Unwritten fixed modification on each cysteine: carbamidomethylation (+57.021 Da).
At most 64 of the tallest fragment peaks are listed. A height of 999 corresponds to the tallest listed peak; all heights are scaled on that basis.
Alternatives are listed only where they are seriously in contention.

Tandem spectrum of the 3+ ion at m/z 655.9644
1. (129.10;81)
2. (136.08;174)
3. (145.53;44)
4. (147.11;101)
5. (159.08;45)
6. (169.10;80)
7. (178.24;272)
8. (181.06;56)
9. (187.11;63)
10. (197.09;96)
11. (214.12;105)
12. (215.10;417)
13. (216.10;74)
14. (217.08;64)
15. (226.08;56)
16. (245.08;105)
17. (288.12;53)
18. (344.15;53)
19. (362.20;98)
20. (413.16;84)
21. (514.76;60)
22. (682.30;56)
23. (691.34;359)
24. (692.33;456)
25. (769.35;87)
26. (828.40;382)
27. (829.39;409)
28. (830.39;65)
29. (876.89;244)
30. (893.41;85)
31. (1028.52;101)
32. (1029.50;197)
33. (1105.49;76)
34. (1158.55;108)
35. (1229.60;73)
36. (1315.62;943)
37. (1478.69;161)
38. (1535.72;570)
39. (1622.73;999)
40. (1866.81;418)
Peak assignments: 1622.73 [y16] | 1315.62 [y13] | 1535.72 [y15] | 1866.81 [y18] | 215.10 [b2] | 828.40 [y8] | 691.34 [y7] | 136.08 [imm Y] | 1478.69 [y14] | 245.08 [int N(deam)E] | 1028.52 [y10] | 147.11 [y1] | 362.20 [y3] | 197.09 [b2-18] | 413.16 [b4-18] | 129.10 [y1-18] | 216.10 [int SQ] | 217.08 [int ES] | 187.11 [a2] | 514.76 [y10^2+] | 344.15 [b3] | 288.12 [int SAE] | 159.08 [int SA]
Shortlist:
#1 VN(deam)ESGYSAESLHGSANSQK, probability 0.80
#2 VNESGYSAESLHGSAN(deam)SQK, probability 0.05
#3 something unlisted, probability 0.15
Too few site-determining ions to place the modification firmly.
Source protein: Protein PRRC2C-like (LOC113493000, A0A7E5VE28); Location: 968-986; Species: Trichoplusia ni; Precursor neutral mass: 1964.871 Da

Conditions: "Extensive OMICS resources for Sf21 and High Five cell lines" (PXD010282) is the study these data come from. Species in the dataset: Spodoptera frugiperda and Trichoplusia ni. Experimental condition: strain: High Five; material: cells; extract: tryptic peptides, high pH reversed-phase prefractionated; method: MaxQuant Andromeda peak list, HCD FTMS. Protein cleavage by trypsin. These are deconvoluted peaks, so an ion of higher charge, the precursor included, can appear at its 1+ m/z.